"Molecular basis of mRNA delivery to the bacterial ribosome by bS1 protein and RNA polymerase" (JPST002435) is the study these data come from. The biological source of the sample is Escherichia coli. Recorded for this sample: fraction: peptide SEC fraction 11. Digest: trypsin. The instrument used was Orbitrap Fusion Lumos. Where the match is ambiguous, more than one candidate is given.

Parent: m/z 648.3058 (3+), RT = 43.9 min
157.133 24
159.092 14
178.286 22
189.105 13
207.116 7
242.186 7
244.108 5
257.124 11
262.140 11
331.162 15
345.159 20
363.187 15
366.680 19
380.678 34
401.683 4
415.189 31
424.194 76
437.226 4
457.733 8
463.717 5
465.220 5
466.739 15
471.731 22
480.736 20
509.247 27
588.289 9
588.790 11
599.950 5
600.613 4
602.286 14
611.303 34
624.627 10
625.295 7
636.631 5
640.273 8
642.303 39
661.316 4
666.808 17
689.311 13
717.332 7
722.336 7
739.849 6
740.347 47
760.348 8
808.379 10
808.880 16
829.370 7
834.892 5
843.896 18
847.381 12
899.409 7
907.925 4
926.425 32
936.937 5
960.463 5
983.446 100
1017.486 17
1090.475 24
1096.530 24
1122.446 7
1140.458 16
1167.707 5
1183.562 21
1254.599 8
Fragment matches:
262.140 y_2
363.187 y_3
611.303 y_5
740.347 y_6
926.425 y_7
463.717 y_7(2+)
983.446 y_8
1096.530 y_9
1183.562 y_10
1254.599 y_11
739.849 y_13(2+)
808.379 y_14(2+)
843.896 y_15(2+)
907.925 y_16(2+)
624.627 y_17(3+)
257.124 b_3
465.220 b_5
689.311 b_7
345.159 b_7(2+)
760.348 b_8
380.678 b_8(2+)
847.381 b_9
424.194 b_9(2+)
960.463 b_10
480.736 b_10(2+)
1017.486 b_11
509.247 b_11(2+)
602.286 b_12(2+)
666.808 b_13(2+)
717.332 b_14(2+)
722.336 y_6-H2O
834.892 y_15-H2O(2+)
899.409 y_16-NH3(2+)
829.370 b_9-H2O
415.189 b_9-H2O(2+)
471.731 b_10-H2O(2+)
437.226 a_5
661.316 a_7
642.303 prec-H2O(3+)
244.108 internal-GW
159.092 W immonium
808.880 y_14(2+) 13C
Likeliest peptide: AGQAHSHASLGWETFTDK (confidence 99%)
Elemental formula: C85H123N25O28
Monoisotopic mass: 1941.8969 Da
Error: -0.7 ppm
Explained intensity: 77%
Neutral mass: 1941.896 Da